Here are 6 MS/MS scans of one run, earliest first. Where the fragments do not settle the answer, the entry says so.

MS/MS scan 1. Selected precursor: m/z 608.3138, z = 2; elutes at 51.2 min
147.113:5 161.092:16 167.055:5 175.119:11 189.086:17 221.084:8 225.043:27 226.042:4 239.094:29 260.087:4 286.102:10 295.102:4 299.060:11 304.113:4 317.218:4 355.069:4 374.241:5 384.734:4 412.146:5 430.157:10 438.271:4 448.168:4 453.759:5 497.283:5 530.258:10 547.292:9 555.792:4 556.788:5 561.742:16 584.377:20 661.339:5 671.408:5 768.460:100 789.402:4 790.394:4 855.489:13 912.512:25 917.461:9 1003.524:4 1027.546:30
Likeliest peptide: TSDGSPSPLGGIK (confident, 99%)
Elemental formula: C51H86N14O20 | Explained intensity: 59% | Species: Homo sapiens | Measured neutral mass: 1214.613 Da
Peak annotations: 147.113 is y1; 161.092 is a2; 189.086 is b2; 260.087 is internal SDG; 286.102 is b3-18; 304.113 is b3; 317.218 is y3; 374.241 is y4; 384.734 is y8^2; 430.157 is b5-18; 438.271 is internal PLGGI; 448.168 is b5; 584.377 is y6; 671.408 is y7; 768.460 is y8; 855.489 is y9; 912.512 is y10; 1027.546 is y11

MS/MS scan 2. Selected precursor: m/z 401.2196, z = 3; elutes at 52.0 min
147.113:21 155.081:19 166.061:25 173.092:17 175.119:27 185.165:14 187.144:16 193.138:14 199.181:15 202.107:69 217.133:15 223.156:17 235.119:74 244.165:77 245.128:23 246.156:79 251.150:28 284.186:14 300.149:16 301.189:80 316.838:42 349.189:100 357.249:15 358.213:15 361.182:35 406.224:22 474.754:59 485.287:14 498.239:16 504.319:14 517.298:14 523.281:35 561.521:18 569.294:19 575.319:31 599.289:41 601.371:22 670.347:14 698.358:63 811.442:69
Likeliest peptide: (+43.01)-IPHLVTHDAR (confident, 99%)
Elemental formula: C52H84N18O15 | Explained intensity: 46% | Measured neutral mass: 1200.637 Da
Peak annotations: 175.119 is y1; 246.156 is y2; 300.149 is y5^2; 316.838 is y8^3; 349.189 is y9^3; 361.182 is y3; 406.224 is y7^2; 474.754 is y8^2; 498.239 is y4; 523.281 is y9^2; 599.289 is y5; 698.358 is y6; 811.442 is y7

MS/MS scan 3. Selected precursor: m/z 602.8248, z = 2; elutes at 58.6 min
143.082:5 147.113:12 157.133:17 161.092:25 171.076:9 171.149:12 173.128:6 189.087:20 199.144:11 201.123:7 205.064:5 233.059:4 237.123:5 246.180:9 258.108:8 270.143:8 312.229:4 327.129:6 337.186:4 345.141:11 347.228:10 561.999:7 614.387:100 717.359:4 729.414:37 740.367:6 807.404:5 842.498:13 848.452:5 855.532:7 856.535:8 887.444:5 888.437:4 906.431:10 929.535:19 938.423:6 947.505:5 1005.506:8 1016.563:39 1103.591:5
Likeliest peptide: TSSSIDPGLSIK (confident, 99%)
Elemental formula: C51H89N13O20 | Explained intensity: 65% | Species: Homo sapiens | Measured neutral mass: 1203.635 Da
Peak annotations: 147.113 is y1; 161.092 is a2; 171.076 is b2-18; 173.128 is internal SI-28; 189.087 is b2; 201.123 is internal SI; 258.108 is b3-18; 345.141 is b4-18; 347.228 is y3; 614.387 is y6; 729.414 is y7; 842.498 is y8; 929.535 is y9; 1016.563 is y10; 1103.591 is y11

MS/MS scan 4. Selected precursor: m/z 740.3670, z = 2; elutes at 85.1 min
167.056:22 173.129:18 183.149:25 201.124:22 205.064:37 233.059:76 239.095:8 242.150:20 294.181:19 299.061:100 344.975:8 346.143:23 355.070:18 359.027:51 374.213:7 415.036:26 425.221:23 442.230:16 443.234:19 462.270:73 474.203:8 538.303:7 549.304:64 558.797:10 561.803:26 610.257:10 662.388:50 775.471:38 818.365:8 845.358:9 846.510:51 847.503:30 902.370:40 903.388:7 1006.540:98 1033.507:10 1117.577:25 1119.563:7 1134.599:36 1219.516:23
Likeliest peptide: C(+57.02)ALQC(+57.02)AILSPAFK isolated at M+1 (tentative, 50%) / C(+57.02)ALQ(+0.98)C(+57.02)AILSPAFK (tentative, 40%)
Measured neutral mass: 1478.719 Da (M+1 peak)
Peak annotations (first sequence): 294.181 is y2; 462.270 is y4; 549.304 is y5; 558.797 is y10-18^2; 662.388 is y6; 775.471 is y7; 846.510 is y8; 1006.540 is y9; 1117.577 is y10-17; 1134.599 is y10

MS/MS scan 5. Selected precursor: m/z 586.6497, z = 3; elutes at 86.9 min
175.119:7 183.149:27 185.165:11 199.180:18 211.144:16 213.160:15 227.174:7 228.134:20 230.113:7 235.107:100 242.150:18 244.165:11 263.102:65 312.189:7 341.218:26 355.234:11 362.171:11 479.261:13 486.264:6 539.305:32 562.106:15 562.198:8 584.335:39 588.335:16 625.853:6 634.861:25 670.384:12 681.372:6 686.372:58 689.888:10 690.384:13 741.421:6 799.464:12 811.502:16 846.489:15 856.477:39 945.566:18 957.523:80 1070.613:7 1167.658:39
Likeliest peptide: DFVQTPITGIFGGHIR (confident, 99%)
Elemental formula: C81H124N22O22 | Explained intensity: 73% | Species: Homo sapiens | Measured neutral mass: 1756.927 Da
Peak annotations: 175.119 is y1; 183.149 is internal PI-28; 211.144 is internal PI; 228.134 is internal VQ; 230.113 is internal QT; 235.107 is a2; 263.102 is b2; 312.189 is internal TPI; 362.171 is b3; 479.261 is y9^2; 539.305 is y5; 584.335 is y11^2; 625.853 is y12-18^2; 634.861 is y12^2; 686.372 is y6; 689.888 is y13-18^2; 690.384 is y13-18^2+i; 799.464 is y7; 856.477 is y8; 957.523 is y9; 1070.613 is y10; 1167.658 is y11

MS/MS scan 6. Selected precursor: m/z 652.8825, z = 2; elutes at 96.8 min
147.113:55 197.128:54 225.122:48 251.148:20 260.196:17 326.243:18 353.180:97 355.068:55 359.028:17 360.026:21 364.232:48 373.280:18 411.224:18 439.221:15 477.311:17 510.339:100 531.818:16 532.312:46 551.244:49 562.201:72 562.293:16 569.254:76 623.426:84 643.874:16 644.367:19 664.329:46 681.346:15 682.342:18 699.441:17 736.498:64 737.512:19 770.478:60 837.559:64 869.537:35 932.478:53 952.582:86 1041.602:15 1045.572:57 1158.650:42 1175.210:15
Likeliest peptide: (-17.03)-QLQDTLIHLIK (confident, 99%)
Elemental formula: C60H101N15O17 | Explained intensity: 74% | Species: Homo sapiens | Measured neutral mass: 1303.750 Da
Peak annotations: 147.113 is y1; 197.128 is a2; 225.122 is b2; 251.148 is internal IH; 260.196 is y2; 353.180 is b3; 364.232 is internal LIH; 373.280 is y3; 510.339 is y4; 531.818 is y9-18^2; 532.312 is y9-17^2; 551.244 is b5-18; 569.254 is b5; 623.426 is y5; 643.874 is parent-18^2; 644.367 is parent-17^2; 664.329 is b6-18; 682.342 is b6; 736.498 is y6; 837.559 is y7; 932.478 is b8; 952.582 is y8; 1045.572 is b9; 1158.650 is b10

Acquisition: Biological source: Homo sapiens. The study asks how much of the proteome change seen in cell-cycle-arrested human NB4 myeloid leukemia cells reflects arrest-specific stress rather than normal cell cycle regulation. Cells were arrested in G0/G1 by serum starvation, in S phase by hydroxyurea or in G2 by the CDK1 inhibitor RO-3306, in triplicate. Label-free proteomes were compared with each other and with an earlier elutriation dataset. The technique used to fragment the peptides was HCD.